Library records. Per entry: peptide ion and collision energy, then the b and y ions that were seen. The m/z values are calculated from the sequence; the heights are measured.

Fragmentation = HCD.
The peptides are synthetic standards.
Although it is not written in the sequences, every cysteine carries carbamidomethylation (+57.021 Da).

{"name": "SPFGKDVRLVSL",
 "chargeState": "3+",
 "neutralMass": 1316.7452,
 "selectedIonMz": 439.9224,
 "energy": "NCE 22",
 "mass": [132.102, 185.092, 219.134, 332.160, 444.240, 493.803, 500.782, 550.317, 567.338, 593.833, 615.864, 632.304],
 "y": [190, 60, 180, 20, 20, 50, 50, 509, 280, 999, 80, 40],
 "assignment": ["y1", "b2", "y2", "b3", "b8^2", "y9^2", "b9^2", "b10^2", "y10^2", "b11^2", "y11^2", "b6"]}

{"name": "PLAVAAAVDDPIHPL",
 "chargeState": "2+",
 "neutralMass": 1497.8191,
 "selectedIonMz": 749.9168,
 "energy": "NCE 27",
 "mass": [211.144, 229.155, 282.181, 366.214, 381.250, 452.287, 523.324, 576.350, 594.361, 635.843, 691.377, 693.429, 806.404, 808.456, 905.473, 923.483, 976.510, 1047.547, 1118.584, 1133.620, 1217.652, 1270.679, 1288.690, 1401.774],
 "y": [450, 280, 999, 210, 539, 340, 250, 290, 180, 70, 90, 60, 120, 30, 140, 70, 200, 220, 300, 30, 100, 50, 120, 20],
 "assignment": ["b2", "y2", "b3", "y3", "b4", "b5", "b6", "y5", "b7", "b13^2", "y6", "b8", "y7", "b9", "y8", "b10", "y9", "y10", "y11", "b12", "y12", "b13", "y13", "y14"]}

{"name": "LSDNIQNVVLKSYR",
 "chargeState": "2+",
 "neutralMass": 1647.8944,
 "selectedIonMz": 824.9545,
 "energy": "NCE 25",
 "mass": [175.119, 201.123, 316.150, 338.182, 425.214, 430.193, 543.277, 553.309, 553.819, 610.362, 666.393, 667.383, 671.336, 724.896, 765.462, 768.412, 785.379, 864.530, 884.447, 978.573, 983.516, 1096.600, 1106.632, 1219.716, 1224.695, 1311.727, 1333.759, 1448.786, 1474.790],
 "y": [150, 60, 40, 170, 749, 390, 350, 410, 110, 150, 519, 759, 100, 460, 759, 370, 70, 260, 190, 599, 160, 90, 999, 130, 40, 40, 30, 30, 40],
 "assignment": ["y1", "b2", "b3", "y2", "y3", "b4", "b5", "y4", "y9^2", "y10^2", "y5", "y11^2", "b6", "y12^2", "y6", "y13^2", "b7", "y7", "b8", "y8", "b9", "b10", "y9", "y10", "b11", "b12", "y11", "y12", "b13"]}

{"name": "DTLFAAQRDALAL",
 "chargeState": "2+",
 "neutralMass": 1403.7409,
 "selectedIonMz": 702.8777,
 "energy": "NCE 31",
 "mass": [132.102, 203.139, 217.082, 316.223, 330.166, 452.238, 477.234, 509.751, 545.270, 548.271, 601.812, 619.309, 637.330, 658.388, 786.447, 857.484, 903.468, 928.521, 1018.495, 1075.589, 1089.532, 1188.674, 1202.616, 1273.654],
 "y": [383, 712, 436, 64, 500, 21, 202, 234, 202, 117, 53, 53, 42, 170, 298, 659, 64, 999, 159, 744, 882, 85, 595, 191],
 "assignment": ["y1", "y2", "b2", "y3", "b3", "b8^2", "b4", "b9^2", "b10^2", "b5", "b11^2", "b6", "b12^2", "y6", "y7", "y8", "b8", "y9", "b9", "y10", "b10", "y11", "b11", "b12"]}

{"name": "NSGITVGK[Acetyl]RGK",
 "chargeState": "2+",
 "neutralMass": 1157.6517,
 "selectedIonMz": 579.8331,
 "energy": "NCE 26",
 "mass": [147.113, 202.082, 204.134, 259.104, 360.235, 372.188, 394.243, 450.785, 473.235, 479.296, 522.812, 530.341, 572.304, 587.362, 686.431, 787.478, 900.562, 955.532, 957.584],
 "y": [20, 270, 20, 440, 40, 180, 70, 80, 90, 420, 310, 20, 60, 480, 290, 999, 110, 20, 220],
 "assignment": ["y1", "b2", "y2", "b3", "y3", "b4", "y7^2", "y8^2", "b5", "y9^2", "y10^2", "y4", "b6", "y5", "y6", "y7", "y8", "b9", "y9"]}